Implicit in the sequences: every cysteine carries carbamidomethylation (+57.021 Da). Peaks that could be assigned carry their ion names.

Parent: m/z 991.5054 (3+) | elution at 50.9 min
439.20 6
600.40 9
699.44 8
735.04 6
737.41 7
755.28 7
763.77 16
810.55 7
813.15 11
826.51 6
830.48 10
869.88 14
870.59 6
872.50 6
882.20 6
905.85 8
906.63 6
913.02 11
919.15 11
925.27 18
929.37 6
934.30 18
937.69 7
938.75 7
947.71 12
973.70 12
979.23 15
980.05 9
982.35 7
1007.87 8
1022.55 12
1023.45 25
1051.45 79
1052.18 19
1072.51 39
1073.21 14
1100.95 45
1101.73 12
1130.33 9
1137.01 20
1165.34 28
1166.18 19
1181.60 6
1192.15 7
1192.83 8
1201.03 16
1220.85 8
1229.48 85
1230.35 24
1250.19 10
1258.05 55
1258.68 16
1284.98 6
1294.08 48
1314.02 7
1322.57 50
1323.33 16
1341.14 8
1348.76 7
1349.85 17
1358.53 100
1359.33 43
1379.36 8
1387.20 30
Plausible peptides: unassigned

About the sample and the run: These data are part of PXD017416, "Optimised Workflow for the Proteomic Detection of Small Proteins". Sample organism: Bacillus subtilis subsp. subtilis str. 168. Sample conditions: strain: 168 trp+; material: cells (intracellular proteins); extract: Lys-C digest; method: LTQ Orbitrap Elite, CID. Fragmentation = CID. Expect fragment mass errors of up to 0.5 m/z.